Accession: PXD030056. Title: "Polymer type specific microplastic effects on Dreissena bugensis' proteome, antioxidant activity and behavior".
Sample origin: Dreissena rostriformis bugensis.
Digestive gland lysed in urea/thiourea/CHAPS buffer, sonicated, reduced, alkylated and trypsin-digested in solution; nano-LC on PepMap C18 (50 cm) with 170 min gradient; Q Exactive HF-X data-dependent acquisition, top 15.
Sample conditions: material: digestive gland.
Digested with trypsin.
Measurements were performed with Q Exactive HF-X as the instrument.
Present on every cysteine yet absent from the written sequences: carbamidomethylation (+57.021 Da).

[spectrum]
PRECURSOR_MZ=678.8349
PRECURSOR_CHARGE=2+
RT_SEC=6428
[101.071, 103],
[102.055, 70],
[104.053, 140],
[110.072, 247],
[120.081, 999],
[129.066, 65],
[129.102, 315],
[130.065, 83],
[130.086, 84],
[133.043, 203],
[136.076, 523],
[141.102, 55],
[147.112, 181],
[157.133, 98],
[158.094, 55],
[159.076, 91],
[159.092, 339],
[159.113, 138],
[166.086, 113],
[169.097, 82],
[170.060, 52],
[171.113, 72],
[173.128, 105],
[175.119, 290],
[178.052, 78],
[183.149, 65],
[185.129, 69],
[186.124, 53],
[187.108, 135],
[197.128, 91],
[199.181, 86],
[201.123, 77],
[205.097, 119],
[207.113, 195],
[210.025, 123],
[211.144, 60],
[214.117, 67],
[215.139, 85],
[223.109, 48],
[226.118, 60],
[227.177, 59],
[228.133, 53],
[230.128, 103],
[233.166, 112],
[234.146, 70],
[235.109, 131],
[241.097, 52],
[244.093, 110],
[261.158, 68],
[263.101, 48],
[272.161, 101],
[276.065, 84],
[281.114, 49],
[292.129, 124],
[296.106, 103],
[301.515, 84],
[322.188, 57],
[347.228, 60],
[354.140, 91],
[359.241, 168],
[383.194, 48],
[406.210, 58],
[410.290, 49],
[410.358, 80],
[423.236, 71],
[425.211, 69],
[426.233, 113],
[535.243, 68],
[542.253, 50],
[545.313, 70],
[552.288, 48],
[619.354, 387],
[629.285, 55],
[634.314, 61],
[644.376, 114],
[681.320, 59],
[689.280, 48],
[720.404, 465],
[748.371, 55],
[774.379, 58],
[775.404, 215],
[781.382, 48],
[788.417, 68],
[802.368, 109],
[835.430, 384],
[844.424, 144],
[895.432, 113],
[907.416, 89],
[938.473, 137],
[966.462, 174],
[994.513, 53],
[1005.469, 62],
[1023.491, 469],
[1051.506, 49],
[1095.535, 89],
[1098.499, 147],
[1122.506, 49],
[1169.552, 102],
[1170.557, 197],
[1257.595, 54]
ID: VSFGMDTPVTFR [99%]
Modified residues: none | Chemical formula: C61H93N15O18S | Share of listed intensity explained: 35% | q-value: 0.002 | Precursor neutral mass: 1355.655 Da | Order not shown by the fragments: P8-V9
Explained peaks:
- 120.081: immonium F
- 1023.491: y9
- 720.404: y6
- 619.354: y5
- 835.430: y7
- 175.119: y1
- 1170.557: y10
- 966.462: y8
- 104.053: immonium M
- 159.113: a2
- 187.108: b2
- 292.129: int SFG
- 169.097: b2-18
- 423.236: y3
- 1005.469: y9-18
- 406.210: y3-17
- 322.188: y2
- 158.094: y1-17
- 1257.595: y11